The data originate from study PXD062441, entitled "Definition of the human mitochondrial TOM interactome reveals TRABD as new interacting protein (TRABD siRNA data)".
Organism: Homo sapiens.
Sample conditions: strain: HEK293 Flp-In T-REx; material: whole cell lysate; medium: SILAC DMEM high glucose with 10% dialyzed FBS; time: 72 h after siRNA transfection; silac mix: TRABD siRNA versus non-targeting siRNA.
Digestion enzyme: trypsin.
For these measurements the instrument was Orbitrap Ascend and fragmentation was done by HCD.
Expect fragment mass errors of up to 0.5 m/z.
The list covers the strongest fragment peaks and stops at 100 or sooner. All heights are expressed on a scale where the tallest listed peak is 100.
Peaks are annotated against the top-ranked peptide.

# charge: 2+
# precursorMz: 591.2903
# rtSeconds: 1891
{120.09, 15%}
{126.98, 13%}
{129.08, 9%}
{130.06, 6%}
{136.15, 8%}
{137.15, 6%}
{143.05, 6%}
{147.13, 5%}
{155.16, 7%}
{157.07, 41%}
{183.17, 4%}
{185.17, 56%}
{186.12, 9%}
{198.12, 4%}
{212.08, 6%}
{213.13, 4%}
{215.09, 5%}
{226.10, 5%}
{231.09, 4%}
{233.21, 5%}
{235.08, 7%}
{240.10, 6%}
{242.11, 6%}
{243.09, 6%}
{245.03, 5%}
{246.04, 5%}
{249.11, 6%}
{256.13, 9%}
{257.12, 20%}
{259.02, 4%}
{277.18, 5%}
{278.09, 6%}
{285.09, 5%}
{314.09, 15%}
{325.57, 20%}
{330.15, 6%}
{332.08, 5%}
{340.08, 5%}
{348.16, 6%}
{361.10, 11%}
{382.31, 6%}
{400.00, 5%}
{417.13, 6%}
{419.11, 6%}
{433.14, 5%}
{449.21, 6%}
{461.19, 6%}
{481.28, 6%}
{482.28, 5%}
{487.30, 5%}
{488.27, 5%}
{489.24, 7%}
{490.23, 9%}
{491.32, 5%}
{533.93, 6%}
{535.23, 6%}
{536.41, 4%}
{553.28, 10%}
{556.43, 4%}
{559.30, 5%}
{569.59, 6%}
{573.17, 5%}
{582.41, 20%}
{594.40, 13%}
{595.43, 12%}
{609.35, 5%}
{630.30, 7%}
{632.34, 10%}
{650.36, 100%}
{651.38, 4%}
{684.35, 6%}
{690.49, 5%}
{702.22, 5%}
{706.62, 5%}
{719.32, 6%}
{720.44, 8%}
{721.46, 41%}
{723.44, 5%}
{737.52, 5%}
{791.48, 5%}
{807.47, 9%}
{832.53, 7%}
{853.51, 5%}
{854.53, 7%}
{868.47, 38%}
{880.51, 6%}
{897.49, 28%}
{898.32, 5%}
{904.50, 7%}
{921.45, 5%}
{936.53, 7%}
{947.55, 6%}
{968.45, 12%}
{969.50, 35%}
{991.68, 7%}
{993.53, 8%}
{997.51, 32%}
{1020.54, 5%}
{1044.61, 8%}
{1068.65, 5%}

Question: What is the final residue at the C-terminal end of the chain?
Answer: It is arginine (R).

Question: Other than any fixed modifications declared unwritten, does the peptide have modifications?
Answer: Yes. Modification entry: carbamidomethylation on C8 and a heavy SILAC label on R10.

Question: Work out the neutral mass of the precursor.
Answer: Neutral mass: 1180.566 Da; formula: (m/z − 1.00728) × 2.

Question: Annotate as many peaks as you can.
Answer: 482.28 (y3 +C(cam)HR(+10)), 553.28 (y4 +A), 650.36 (y5 +P), 325.57 (y5²⁺), 721.46 (y6 +A), 361.10 (y6²⁺), 868.47 (y7 +F), 997.51 (y8 +E), 314.09 (b3 +ALE), 461.19 (b4 +F), 632.34 (y5-H2O), 157.07 (a2), 969.50 (a9), 185.17 (y1 or b2), 490.23 (y8-H2O²⁺ or b9-H2O²⁺), 582.41 (prec-H2O²⁺), 120.09 (Imm-F), 651.38 (y5 iso1)

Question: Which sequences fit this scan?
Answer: ALEFAPAC(cam)HR(+10) (high, 99%)

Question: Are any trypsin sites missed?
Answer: Zero.